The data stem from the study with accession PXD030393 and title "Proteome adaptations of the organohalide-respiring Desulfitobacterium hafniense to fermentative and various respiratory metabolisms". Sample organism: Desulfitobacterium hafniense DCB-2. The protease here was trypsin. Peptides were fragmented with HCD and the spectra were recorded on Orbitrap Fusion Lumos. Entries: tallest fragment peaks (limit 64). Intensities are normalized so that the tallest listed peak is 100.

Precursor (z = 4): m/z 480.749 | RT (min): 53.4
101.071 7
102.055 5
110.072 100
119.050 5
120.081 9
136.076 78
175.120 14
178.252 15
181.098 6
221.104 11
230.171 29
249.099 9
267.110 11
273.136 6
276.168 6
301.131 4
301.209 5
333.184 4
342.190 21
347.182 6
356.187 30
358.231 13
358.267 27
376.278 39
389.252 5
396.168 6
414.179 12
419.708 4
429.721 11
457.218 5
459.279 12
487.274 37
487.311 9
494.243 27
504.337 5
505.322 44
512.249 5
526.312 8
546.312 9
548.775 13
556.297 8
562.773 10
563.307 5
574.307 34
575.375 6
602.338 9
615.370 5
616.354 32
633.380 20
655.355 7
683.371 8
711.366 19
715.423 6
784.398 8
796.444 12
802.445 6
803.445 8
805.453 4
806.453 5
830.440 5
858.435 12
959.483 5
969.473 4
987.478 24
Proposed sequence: (+229.16)-AGESHFEHYQEK(+229.16)
Probability: 99%
Modified residues: a TMT 6/10/11-plex tag on the N-terminus and a TMT 6/10/11-plex tag on K12
Molecular formula: C80[13C]8H128N20[15N]2O26
Explained intensity: 80%
Source protein: Catalase (Dhaf_1646, B8FPG7)
Species: Desulfitobacterium hafniense
Stretches of unproven order: none
Fragment assignments:
101.071 7 immonium Q
102.055 5 immonium E
110.072 100 immonium H
119.050 5 unknown
120.081 9 immonium F
136.076 78 immonium Y
175.120 14 unknown
178.252 15 unknown
181.098 6 unknown
221.104 11 unknown
230.171 29 whole tag
249.099 9 internal EH-H2O
267.110 11 internal EH
273.136 6 internal HY-CO
276.168 6 unknown
301.131 4 internal HY
301.209 5 b1
333.184 4 unknown
342.190 21 unknown
347.182 6 b5-H2O²⁺
356.187 30 b5²⁺
358.231 13 b2
358.267 27 y1-H2O
376.278 39 y1
389.252 5 unknown
396.168 6 internal HFE-H2O
414.179 12 internal HFE
419.708 4 unknown
429.721 11 b6²⁺
457.218 5 unknown
459.279 12 a3
487.274 37 b3
487.311 9 y2-H2O
494.243 27 b7²⁺
504.337 5 unknown
505.322 44 y2
512.249 5 unknown
526.312 8 unknown
546.312 9 a4
548.775 13 unknown
556.297 8 b4-H2O
562.773 10 b8²⁺
563.307 5 unknown
574.307 34 b4
575.375 6 unknown
602.338 9 unknown
615.370 5 y3-H2O
616.354 32 y3-NH3
633.380 20 y3
655.355 7 unknown
683.371 8 a5
711.366 19 b5
715.423 6 unknown
784.398 8 unknown
796.444 12 y4
802.445 6 unknown
803.445 8 unknown
805.453 4 unknown
806.453 5 unknown
830.440 5 a6
858.435 12 b6
959.483 5 a7
969.473 4 b7-H2O
987.478 24 b7